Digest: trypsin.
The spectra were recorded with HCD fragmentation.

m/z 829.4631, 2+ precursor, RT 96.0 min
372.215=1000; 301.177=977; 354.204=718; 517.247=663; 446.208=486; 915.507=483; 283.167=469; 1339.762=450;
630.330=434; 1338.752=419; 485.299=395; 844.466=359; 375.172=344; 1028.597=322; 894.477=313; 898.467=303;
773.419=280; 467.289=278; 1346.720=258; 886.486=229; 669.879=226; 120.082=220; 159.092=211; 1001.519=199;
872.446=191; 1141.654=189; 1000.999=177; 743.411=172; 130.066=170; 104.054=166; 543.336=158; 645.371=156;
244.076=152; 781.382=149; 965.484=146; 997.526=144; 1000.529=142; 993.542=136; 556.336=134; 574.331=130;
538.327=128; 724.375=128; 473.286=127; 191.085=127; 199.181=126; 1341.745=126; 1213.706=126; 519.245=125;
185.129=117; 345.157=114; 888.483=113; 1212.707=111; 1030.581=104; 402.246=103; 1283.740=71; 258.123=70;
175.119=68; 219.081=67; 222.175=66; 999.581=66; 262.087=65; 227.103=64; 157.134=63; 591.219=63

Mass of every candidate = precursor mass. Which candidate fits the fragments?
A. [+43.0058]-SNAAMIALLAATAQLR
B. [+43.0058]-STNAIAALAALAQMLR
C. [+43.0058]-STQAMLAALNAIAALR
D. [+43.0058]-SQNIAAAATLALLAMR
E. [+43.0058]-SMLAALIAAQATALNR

The answer is E.

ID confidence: 0.99
What each peak is:
104.054: immonium M
175.119: y1
244.076: b2-H2O
262.087: b2
375.172: b3
402.246: y3
446.208: b4
473.286: y4
517.247: b5
574.331: y5
630.330: b6
645.371: y6
743.411: b7
773.419: y7
844.466: y8
898.467: y9-NH3
915.507: y9
1028.597: y10
1141.654: y11
1212.707: y12
1213.706: y12 M+1
1283.740: y13